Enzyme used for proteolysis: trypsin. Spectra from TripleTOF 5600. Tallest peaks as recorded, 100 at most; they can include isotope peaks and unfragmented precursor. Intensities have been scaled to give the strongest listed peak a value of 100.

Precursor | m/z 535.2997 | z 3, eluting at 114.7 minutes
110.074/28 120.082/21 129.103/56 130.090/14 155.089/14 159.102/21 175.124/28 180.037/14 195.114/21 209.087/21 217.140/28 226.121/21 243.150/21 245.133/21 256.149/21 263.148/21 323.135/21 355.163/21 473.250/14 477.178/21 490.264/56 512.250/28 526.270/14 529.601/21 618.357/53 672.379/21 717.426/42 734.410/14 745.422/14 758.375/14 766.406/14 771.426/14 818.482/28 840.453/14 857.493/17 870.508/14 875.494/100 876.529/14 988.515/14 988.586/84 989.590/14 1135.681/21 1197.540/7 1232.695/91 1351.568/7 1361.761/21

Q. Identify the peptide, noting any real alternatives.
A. NKEPFIGTVKSVER
How sure: 99%
Lower-ranked matches: none close

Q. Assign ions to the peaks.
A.
- 490.264: y4
- 618.357: y5 +K
- 717.426: y6 +V
- 818.482: y7 +T
- 875.494: y8 +G
- 988.586: y9 +I
- 1232.695: y11 +PF
- 1361.761: y12 +E
- 745.422: y13^2 +K
- 243.150: b2 +NK
- 857.493: y8-H2O
- 672.379: y12-H2O^2
- 226.121: b2-NH3
- 355.163: b3-NH3
- 120.082: immonium F
- 989.590: y9 M+1

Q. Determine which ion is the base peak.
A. The peak at m/z 875.494 is y8: the last 8 residues (GTVKSVER), charge 1+.

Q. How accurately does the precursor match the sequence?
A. Taking 535.2983 as the calculated m/z, the error equals +2.7 ppm.

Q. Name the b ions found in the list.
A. b2.

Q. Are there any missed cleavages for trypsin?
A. Missed cleavage count: 2; located after K2 and K10.